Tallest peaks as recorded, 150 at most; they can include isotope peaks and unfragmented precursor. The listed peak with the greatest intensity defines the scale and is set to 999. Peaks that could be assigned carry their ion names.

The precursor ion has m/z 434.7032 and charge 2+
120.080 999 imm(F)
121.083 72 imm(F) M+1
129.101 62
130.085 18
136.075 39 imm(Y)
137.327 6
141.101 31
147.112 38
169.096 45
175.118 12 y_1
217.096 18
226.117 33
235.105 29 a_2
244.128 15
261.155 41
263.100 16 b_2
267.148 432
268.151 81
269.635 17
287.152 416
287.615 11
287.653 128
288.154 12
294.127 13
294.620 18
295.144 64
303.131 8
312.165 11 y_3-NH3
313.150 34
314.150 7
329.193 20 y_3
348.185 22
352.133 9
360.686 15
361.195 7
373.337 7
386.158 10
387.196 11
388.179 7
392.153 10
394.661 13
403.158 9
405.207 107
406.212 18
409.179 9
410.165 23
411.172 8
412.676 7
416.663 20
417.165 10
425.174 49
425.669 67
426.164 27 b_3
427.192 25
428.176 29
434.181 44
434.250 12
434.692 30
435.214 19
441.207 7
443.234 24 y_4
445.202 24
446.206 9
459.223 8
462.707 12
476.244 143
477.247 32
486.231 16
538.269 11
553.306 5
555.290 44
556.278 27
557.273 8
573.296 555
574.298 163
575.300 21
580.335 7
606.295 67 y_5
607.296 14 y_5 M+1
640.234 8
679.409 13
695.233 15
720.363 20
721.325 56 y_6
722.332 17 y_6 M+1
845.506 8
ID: FDYNGPR, 0.95
Elemental formula: C39H53N11O12 | Theoretical neutral mass: 867.3875 Da | Matched intensity: 30% | Cleavages seen: 5 of 6 | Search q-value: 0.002 | Residues whose order the peaks leave open: G5-P6

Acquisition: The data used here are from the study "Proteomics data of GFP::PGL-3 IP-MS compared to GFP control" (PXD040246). Sample from Caenorhabditis elegans. Sample conditions: material: embryos; treatment: heat stress (26 °C); extract: GFP-Trap immunoprecipitation. The digest was prepared with trypsin. Measured on Orbitrap Exploris 480 (HCD).